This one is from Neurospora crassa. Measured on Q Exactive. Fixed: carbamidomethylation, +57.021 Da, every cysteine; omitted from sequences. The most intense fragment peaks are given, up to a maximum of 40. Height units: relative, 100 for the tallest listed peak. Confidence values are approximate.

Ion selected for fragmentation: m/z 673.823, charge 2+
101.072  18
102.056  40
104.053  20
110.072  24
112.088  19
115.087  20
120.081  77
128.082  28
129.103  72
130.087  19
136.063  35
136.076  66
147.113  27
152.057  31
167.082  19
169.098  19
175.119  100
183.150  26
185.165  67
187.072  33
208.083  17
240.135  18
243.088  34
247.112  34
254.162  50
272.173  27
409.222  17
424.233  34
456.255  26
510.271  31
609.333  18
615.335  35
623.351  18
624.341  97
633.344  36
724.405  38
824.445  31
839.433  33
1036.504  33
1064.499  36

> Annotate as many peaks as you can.
101.072: Imm-Q
112.088: Imm-R-17
120.081: Imm-F
175.119: y1
185.165: a2
409.222: y3
510.271: y4
623.351: y5
724.405: y6
839.433: y7
1036.504: y9-98

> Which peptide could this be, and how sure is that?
{"VIS[Phospho]QDTLTSFR": "99%"}

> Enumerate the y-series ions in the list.
y1, y3, y4, y5, y6 and y7.

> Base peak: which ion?
m/z 175.119 is due to y1, that is, the last residue (R), charge 1+.